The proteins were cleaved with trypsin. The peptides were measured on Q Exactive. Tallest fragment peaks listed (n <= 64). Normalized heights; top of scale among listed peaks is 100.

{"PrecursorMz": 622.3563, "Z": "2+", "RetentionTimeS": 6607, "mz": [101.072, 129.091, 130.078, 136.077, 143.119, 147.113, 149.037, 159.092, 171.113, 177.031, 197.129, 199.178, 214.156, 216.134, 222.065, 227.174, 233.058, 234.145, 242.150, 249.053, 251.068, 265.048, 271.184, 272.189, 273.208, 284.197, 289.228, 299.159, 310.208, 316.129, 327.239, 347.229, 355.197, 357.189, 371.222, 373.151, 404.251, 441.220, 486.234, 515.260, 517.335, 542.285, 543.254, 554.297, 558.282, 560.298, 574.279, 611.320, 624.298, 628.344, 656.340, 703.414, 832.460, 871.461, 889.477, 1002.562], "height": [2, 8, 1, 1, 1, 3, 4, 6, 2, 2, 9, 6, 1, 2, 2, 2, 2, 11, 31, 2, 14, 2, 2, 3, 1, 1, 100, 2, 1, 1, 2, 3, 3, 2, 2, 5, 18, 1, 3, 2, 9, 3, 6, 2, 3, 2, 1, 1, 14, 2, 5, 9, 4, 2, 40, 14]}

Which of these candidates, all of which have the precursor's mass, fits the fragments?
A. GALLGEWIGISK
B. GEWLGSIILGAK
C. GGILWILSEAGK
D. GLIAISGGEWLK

The answer is A. For the b and y ions, the match counts are 10 for A, 4 for B, 1 for C and 4 for D.

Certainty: 0.99
Annotated peaks: y1 = 147.113; y2 = 234.145; y3 = 347.229; y4 = 404.251; y5 = 517.335; y6 = 703.414; y7 = 832.460; y8 = 889.477; y9 = 1002.562; b3 = 242.150; y2-H2O = 216.134; y8-H2O = 871.461; a2 = 101.072; a3 = 214.156; LG-CO internal = 143.119; LG internal = 171.113; LL internal = 227.174; LLG internal = 284.197; EW internal = 316.129; GEW internal = 373.151; LGEW internal = 486.234; imm(W) = 159.092